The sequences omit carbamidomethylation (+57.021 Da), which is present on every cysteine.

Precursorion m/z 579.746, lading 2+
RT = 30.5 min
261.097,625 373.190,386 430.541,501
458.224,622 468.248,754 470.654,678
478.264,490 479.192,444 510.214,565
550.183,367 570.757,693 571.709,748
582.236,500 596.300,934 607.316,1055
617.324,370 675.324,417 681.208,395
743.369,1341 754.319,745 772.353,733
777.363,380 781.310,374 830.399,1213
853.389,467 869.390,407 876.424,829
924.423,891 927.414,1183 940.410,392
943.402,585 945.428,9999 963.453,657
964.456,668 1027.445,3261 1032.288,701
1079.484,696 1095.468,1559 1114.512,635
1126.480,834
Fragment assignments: 1027.445: y9, 607.316: y5, 964.456: y9-CH4SO+i, 963.453: y9-CH4SO, 478.264: y4, 869.390: y7, 940.410: y8
Proposed sequence: MSADM[+15.9949]ESIMK (likely, 80%); M[+15.9949]SADMESIMK (long shot, 5%)
From protein: RagB/SusD domain protein (Fjoh_4558, A5FB66)

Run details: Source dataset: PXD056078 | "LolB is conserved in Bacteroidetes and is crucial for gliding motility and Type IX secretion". The sample derives from Flavobacterium johnsoniae. Protease used: trypsin. Note that the instrument was timsTOF Pro.